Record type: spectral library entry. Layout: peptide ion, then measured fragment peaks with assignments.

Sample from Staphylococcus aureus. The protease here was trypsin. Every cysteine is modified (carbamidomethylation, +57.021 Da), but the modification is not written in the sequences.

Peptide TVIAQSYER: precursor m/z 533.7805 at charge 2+
• 173.129[999] a2
• 866.437[514] y7
• 201.124[494] b2
• 753.353[450] y6
• 86.097[300] imm. L/I
• 682.315[155] y5
• 554.256[134] y4
• 175.119[86] y1
• 101.071[79] imm. Q
• 314.208[72] b3
• 157.134[56] int IA-CO
• 129.103[53]
• 185.129[49] int IA
• 239.095[45]
• 467.225[35] y3
• 603.349[34]
• 665.292[34] y5-NH3
• 160.043[33]
• 74.061[33] a1
• 602.341[30]
• 128.107[30]
• 332.655[24] y5-H2O^2+
• 450.199[21] y3-NH3
• 664.302[20] y5-H2O
• 185.165[19]
• 304.163[19] y2
• 225.043[18]
• 269.126[17]
• 200.103[17] int AQ
• 433.723[16] y7^2+
• 269.186[16]
• 287.134[15] y2-NH3
• 341.661[15] y5^2+
• 251.052[15]
• 84.082[15]
• 136.075[14] imm. Y
• 167.055[14]
• 142.032[13]
• 110.071[13]
• 718.319[13]
Conf.: 0.99